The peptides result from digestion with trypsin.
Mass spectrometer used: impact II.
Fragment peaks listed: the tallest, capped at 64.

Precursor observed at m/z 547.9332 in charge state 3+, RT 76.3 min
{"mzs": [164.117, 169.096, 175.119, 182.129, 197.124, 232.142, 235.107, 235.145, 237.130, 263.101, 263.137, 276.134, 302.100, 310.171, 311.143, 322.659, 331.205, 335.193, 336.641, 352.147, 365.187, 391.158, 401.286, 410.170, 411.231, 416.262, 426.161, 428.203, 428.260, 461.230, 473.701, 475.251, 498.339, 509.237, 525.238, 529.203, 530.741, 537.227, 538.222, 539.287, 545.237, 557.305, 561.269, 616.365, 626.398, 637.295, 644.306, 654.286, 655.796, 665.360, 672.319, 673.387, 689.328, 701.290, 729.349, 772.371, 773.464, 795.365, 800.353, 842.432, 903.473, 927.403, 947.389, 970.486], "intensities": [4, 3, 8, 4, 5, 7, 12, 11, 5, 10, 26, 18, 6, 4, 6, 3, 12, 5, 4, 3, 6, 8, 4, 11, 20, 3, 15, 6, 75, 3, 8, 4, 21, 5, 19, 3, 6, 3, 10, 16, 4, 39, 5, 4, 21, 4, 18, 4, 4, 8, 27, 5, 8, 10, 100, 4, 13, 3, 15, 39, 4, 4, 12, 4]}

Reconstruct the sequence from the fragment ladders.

In neutral form, the 3+ precursor at m/z 547.9332 has a mass of 1640.778 Da.

y ladder from the C-terminus, baseline water + proton = 19.018:
y1 175.119: +156.101 = R
y2 232.142: +57.023 = G
y3 331.205: +99.063 = V
y4 428.260: +97.055 = P
y5 557.305: +129.045 = E
y6 672.319: +115.014 = D
y7 729.349: +57.030 = G
y8 842.432: +113.083 = L/I
y9 970.486: +128.054 = Q
What is left from the last y ion to MH+: 671.30 = a gap that this step does not resolve

b series, read from the N-terminus, beginning at a proton (1.007):
b2 263.137: +262.130 = a gap that could be V + Y
b4 525.238: +262.101 = a gap that could be D + F
b6 800.353: +275.115 = a gap that could be F + Q, or K + M(+15.99)

Given the precursor mass, the b ion at 525.238 and the y ion at 970.486 break bonds that are 147.07 apart: F

Reading, N- to C-terminus: [gap 262.130][gap 262.101]FQLGDEPVGR (unresolved stretches are given as masses). Read L as L or I.

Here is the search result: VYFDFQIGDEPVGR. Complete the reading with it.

The gap of 262.130 is VY, calculated 262.132.
The gap of 262.101 is FD, calculated 262.095.
Peptide mass: 1640.783 Da (calculated).

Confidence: secure, 99%
Ion assignments: 729.349 [y7], 428.260 [y4], 842.432 [y8], 557.305 [y5], 672.319 [y6], 263.137 [b2], 411.231 [y4-NH3], 525.238 [b4], 276.134 [internal FQ], 539.287 [y5-H2O], 800.353 [b6], 426.161 [internal YFD], 235.107 [internal FD-CO], 331.205 [y3], 235.145 [a2], 410.170 [internal FDF], 263.101 [internal FD], 175.119 [y1], 391.158 [internal DFQ], 232.142 [y2], 654.286 [b5-H2O], 970.486 [y9]